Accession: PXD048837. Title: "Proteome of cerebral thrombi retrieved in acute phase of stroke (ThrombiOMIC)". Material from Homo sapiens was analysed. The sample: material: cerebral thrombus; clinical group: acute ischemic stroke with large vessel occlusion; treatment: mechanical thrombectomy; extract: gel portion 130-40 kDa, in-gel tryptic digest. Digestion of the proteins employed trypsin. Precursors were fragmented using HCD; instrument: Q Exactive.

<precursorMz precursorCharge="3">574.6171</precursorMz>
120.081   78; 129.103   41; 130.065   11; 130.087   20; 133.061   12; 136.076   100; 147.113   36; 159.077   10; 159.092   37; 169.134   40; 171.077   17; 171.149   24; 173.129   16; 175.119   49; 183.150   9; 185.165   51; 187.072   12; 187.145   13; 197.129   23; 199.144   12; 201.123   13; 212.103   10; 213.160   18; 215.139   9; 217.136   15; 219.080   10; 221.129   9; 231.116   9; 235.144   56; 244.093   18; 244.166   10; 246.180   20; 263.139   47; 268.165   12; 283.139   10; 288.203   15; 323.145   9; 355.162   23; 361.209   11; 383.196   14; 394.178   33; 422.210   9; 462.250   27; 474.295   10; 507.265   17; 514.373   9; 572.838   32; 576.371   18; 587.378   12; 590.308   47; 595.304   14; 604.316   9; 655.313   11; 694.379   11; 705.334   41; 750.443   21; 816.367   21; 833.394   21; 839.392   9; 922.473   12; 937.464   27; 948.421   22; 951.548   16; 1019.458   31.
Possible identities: {"YVMLPVADQDQC[Propionamide]IR": 0.99}
Calculated monoisotopic mass: 1720.8277 Da | Mass error: +1.0 ppm | Cleavages seen: 12 of 13 | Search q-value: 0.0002 | Source protein: Haptoglobin (HP, P00738) | Taxon: Homo sapiens | Observed mass: 1720.829 Da
Assigned peaks:
136.076  Imm-Y
235.144  a2
175.119  y1
263.139  b2
590.308  y4
705.334  y5
394.178  b3
1019.458  y8
462.250  y3
948.421  y7
816.367  y6-NH3
833.394  y6
507.265  b4
288.203  y2
268.165  int PVA
604.316  b5